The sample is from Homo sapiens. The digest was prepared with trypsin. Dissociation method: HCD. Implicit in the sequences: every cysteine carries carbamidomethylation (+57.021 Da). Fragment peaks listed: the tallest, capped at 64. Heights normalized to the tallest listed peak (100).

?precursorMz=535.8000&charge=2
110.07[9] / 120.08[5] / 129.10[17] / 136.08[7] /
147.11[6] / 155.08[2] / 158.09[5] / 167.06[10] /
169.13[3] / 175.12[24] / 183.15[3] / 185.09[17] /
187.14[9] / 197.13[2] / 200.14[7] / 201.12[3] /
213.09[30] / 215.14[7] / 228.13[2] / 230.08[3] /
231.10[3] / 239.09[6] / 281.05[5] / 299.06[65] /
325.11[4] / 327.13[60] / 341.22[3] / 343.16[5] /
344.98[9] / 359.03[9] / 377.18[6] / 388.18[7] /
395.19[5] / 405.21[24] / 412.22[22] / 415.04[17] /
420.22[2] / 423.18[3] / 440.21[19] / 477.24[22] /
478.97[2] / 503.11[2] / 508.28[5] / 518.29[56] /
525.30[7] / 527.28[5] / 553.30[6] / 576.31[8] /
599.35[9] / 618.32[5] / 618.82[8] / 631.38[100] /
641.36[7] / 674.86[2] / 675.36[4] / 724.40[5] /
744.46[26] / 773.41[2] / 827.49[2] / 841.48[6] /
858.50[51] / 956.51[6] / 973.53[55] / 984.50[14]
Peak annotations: 175.12: y1; 405.21: y3; 518.29: y4; 631.38: y5; 744.46: y6; 858.50: y7; 973.53: y8; 213.09: b2; 327.13: b3; 440.21: b4; 553.30: b5; 158.09: y1-NH3; 388.18: y3-NH3; 841.48: y7-NH3; 956.51: y8-NH3; 423.18: b4-NH3; 185.09: a2; 412.22: a4; 525.30: a5; 527.28: prec-NH3 2+; 187.14: internal-IT-CO; 197.13: internal-IT-H2O; 200.14: internal-NI-CO; 215.14: internal-IT; 228.13: internal-NI; 230.08: internal-DN; 231.10: internal-TE; 341.22: internal-NIL; 343.16: internal-DNI
Suggested sequence: PDNILITER
Match probability: 0.90
PTMs: none; Formula: C46H79N13O16; Theoretical neutral mass: 1069.5768 Da; Precursor mass error: +8.1 ppm; Share of listed intensity explained: 66%; Organism: Homo sapiens; Precursor neutral mass: 1069.585 Da; Order taken from the database: T7-E8